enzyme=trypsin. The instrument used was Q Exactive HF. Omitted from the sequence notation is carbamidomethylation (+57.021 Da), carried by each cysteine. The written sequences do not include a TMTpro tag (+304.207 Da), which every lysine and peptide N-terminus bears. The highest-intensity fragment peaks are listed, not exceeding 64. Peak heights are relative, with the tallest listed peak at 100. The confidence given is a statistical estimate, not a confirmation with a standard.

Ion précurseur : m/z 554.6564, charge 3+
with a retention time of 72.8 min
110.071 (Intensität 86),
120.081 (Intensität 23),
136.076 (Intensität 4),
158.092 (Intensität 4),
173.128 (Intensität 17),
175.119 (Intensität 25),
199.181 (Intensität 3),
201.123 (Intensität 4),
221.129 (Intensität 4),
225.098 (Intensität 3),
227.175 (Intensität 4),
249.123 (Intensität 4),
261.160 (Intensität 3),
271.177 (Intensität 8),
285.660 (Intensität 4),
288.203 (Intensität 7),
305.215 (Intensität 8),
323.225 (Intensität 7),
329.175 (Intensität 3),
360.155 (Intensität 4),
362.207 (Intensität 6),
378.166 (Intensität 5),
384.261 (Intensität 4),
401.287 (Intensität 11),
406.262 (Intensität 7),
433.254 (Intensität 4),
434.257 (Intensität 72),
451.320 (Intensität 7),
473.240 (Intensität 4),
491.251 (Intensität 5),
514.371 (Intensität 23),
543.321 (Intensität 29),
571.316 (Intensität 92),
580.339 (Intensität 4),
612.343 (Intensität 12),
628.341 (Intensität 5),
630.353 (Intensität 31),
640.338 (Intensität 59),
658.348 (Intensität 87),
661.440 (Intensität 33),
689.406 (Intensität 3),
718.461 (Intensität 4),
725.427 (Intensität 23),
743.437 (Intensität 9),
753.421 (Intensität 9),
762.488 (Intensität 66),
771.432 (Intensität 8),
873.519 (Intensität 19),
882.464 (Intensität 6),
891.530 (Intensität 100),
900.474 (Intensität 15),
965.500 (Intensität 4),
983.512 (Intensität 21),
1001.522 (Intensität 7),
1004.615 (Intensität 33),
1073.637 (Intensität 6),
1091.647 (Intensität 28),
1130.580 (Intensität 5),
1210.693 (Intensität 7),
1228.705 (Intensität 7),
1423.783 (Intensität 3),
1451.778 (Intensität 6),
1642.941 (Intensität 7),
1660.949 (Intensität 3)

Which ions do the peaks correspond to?
y1 +R at 175.119, y2 +L at 288.203, y3 +I at 401.287, y4 +L at 514.371, y5 +F at 661.440, y6 +T at 762.488, y7 +E at 891.530, y8 +I at 1004.615, y9 +S at 1091.647, y10 +H at 1228.705, b1 +E at 434.257, b2 +H at 571.316, b3 +S at 658.348, b4 +I at 771.432, b5 +E at 900.474, b6 +T at 1001.522, y1-NH3 at 158.092, y2-NH3 at 271.177, y3-NH3 at 384.261, y7-H2O at 873.519, y9-H2O at 1073.637, y10-H2O at 1210.693, b3-H2O at 640.338, b4-H2O at 753.421, b5-H2O at 882.464, b6-H2O at 983.512, b7-H2O at 1130.580, a1 at 406.262, a2 at 543.321, a3 at 630.353, a4 at 743.437, internal SI-CO at 173.128, internal LI-CO at 199.181, internal SI at 201.123, internal TF-CO at 221.129, internal HS at 225.098, internal LI at 227.175, internal TF at 249.123, internal FL at 261.160, internal ETF-H2O at 360.155, internal TFL at 362.207, internal ETF at 378.166, internal IETF at 491.251, H immonium at 110.071, F immonium at 120.081, intact tag at 305.215

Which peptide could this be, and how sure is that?
1. EHSIETFLILR 99%

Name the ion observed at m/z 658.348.
m/z 658.348 is assigned as b3, that is, the first 3 residues (EHS), charge 1+.